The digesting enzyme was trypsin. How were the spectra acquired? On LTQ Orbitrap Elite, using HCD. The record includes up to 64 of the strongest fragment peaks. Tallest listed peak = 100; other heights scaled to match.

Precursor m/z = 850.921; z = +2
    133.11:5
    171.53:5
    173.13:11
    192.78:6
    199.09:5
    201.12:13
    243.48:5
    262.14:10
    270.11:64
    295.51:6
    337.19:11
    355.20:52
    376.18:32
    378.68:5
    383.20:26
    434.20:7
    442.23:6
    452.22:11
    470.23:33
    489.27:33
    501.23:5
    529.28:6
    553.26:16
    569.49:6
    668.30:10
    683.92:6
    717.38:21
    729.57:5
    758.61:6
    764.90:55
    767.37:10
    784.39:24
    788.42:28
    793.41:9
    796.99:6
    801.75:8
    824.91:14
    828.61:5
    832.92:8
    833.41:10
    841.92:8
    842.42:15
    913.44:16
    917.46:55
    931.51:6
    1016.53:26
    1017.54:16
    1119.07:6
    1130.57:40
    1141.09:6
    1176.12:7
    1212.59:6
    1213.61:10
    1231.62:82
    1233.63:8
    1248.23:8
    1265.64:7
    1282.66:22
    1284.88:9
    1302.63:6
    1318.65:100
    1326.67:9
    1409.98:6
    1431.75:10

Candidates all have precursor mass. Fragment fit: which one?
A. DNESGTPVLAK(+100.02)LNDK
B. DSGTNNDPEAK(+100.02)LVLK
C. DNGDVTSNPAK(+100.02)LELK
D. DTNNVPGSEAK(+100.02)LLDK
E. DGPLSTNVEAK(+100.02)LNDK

Candidate E.

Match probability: 0.99
Peak annotations:
  173.13 internal LS-28
  201.12 internal LS
  262.14 y2
  270.11 b3
  355.20 a4
  376.18 y3
  383.20 b4
  442.23 a5
  452.22 b5-18
  470.23 b5
  489.27 y4
  553.26 b6-18
  668.30 b7-17
  717.38 y5
  764.90 y13^2
  784.39 b8
  788.42 y6
  793.41 y14^2
  841.92 p-18^2
  842.42 p-18^2 iso1
  913.44 b9
  917.46 y7
  1016.53 y8
  1130.57 y9
  1212.59 b11
  1213.61 y10-18
  1231.62 y10
  1318.65 y11
  1431.75 y12